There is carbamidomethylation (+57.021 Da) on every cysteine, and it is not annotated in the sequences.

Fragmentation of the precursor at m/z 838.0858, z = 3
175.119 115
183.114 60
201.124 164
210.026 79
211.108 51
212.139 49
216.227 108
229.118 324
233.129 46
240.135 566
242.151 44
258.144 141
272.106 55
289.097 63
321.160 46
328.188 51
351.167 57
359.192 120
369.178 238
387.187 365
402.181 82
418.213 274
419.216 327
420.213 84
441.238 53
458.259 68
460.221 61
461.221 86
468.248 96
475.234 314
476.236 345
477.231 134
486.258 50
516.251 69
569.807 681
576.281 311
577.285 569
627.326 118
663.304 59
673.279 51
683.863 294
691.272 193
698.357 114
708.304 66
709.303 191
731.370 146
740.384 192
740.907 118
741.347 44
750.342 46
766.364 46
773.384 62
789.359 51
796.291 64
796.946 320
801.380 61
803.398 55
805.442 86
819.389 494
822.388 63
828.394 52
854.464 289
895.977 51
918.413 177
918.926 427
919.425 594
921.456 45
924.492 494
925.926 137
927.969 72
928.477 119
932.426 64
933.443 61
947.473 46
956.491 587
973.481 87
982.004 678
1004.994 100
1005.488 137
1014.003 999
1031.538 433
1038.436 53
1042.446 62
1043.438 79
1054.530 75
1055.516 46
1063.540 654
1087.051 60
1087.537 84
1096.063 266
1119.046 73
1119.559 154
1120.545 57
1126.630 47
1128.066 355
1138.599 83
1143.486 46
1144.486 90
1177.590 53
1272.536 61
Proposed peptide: GTVEVDGM[Oxidation]DLILDGQRVPTSHTR
Match probability: 0.99
Molecular formula: C104H174N32O38S; Theoretical neutral mass: 2511.2388 Da; Explained intensity: 49%; Bonds covered: 14 of 22; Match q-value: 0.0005; Protein: Glyceraldehyde-3-phosphate dehydrogenase (GAP, D7FSU9); Peptide ends: one end was not made by the enzyme; Residues the ladder does not order: G1-T2, D6-G7, G14-V17, T19-H21
Fragment annotation:
mz,ion
175.12,y1+
240.14,b3-H2O+
258.14,b3+
328.19,int VEV
359.19,a4+
369.18,b4-H2O+
387.19,b4+
458.26,a5+
468.25,b5-H2O+
486.26,b5+
569.81,y10++
627.33,y11++
683.86,y12++
698.36,y6+
796.95,y14++
854.46,y15++
895.98,y16-CH4SO++
927.97,y16++
928.48,y16++ isotope
947.47,b18-H2O++
956.49,b18++
982.00,y18-CH4SO++
1004.99,y18-H2O++
1005.49,y18-NH3++
1014.00,y18++
1031.54,y19-CH4SO++
1054.53,y19-H2O++
1063.54,y19++
1096.06,y20-CH4SO++
1119.05,b21++
1119.56,y20-NH3++
1128.07,y20++
1138.60,y10+
1177.59,y21++

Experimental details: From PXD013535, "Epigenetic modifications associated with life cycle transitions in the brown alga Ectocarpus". organism=Ectocarpus siliculosus. Recorded for this sample: strain: Ec32; material: histones from isolated nuclei; extract: acid-extracted histones, SDS-PAGE gel band, protease digest. The proteins underwent trypsin digestion. Instrument: Q Exactive HF-X, HCD.